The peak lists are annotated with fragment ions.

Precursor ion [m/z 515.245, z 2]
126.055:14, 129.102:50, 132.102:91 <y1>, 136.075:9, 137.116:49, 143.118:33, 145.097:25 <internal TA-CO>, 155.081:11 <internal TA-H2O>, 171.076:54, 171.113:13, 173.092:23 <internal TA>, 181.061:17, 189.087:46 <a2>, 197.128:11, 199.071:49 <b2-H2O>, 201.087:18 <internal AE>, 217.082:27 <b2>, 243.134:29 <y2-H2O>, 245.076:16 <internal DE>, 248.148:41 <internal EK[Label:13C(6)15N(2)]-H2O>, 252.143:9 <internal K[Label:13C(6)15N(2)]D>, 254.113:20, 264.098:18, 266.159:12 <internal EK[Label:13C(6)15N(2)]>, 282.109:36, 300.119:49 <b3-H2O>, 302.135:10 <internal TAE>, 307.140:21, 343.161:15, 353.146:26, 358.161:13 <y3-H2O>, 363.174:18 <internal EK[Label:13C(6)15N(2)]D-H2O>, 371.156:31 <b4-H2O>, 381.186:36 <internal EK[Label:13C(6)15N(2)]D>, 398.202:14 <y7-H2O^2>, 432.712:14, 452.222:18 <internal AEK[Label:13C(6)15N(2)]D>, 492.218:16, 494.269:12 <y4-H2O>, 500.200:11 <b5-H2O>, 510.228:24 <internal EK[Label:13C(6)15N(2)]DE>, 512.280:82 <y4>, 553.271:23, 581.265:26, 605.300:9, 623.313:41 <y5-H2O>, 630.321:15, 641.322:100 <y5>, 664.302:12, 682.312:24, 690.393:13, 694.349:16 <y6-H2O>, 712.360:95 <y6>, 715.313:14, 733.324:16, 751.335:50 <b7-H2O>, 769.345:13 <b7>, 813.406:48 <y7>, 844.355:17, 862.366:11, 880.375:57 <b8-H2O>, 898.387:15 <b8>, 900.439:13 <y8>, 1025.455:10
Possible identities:
1) ESTAEK[Label:13C(6)15N(2)]DEL, firm, 99%
PTMs: a heavy SILAC label on K6
Chemical formula: C35[13C]6H68N8[15N]2O20
Theoretical neutral mass: 1028.4753 Da
Explained intensity: 66%
Cleavages seen: 7 of 8
Precursor neutral mass: 1028.475 Da
Order not shown by the fragments: K6-D7

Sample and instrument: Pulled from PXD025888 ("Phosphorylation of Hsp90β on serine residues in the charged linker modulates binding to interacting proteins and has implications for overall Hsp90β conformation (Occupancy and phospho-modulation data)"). Species of origin: Homo sapiens. The mass spectrometer used for acquisition was Orbitrap Fusion.